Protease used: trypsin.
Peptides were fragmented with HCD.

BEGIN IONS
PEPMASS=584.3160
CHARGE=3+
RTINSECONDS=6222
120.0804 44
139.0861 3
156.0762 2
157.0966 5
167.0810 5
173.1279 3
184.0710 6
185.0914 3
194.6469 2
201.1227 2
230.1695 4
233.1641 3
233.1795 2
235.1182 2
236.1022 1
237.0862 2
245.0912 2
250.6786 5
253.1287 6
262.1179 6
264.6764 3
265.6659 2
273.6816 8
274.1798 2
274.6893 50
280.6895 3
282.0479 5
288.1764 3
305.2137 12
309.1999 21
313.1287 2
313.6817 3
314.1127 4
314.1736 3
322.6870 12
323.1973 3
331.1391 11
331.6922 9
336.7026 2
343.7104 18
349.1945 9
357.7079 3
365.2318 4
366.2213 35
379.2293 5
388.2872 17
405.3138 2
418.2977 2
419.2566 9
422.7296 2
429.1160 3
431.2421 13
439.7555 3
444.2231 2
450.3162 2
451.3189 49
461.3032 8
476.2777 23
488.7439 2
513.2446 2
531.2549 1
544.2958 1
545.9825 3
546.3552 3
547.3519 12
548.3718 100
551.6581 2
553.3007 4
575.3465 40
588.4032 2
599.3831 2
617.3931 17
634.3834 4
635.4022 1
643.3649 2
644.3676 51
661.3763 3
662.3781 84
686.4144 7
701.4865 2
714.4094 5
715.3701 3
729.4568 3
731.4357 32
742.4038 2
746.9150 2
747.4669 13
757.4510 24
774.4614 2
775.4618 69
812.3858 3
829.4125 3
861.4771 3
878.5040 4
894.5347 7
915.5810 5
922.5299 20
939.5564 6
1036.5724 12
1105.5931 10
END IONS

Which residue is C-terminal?
Lysine, written K.

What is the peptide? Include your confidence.
1) [TMTpro]-NGVSLFNS[Phospho]PK[TMTpro] (firm)

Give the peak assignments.
120.0804 -> immonium F; 157.0966 -> int. GV; 173.1279 -> int. SL-CO; 201.1227 -> int. SL; 262.1179 -> int. FN; 274.6893 -> y2++; 282.0479 -> int. NS[Phospho]; 305.2137 -> tag ion; 309.1999 -> y3-H3PO4++; 366.2213 -> y4-H3PO4++; 419.2566 -> b1; 429.1160 -> int. FNS[Phospho]; 439.7555 -> y5-H3PO4++; 451.3189 -> y1; 476.2777 -> b2; 488.7439 -> y5++; 547.3519 -> a3; 548.3718 -> y2; 551.6581 -> parent-H3PO4+++; 575.3465 -> b3; 617.3931 -> y3-H3PO4; 634.3834 -> a4; 644.3676 -> b4-H2O; 662.3781 -> b4; 715.3701 -> y3; 731.4357 -> y4-H3PO4; 747.4669 -> a5; 757.4510 -> b5-H2O; 775.4618 -> b5; 812.3858 -> y4-NH3; 829.4125 -> y4; 878.5040 -> y5-H3PO4; 894.5347 -> a6; 922.5299 -> b6; 1036.5724 -> b7; 1105.5931 -> b8-H3PO4

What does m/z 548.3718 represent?
That peak, m/z 548.3718, is y2: the last 2 residues (PK), charge 1+.

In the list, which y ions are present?
y1, y2, y3, y4 and y5.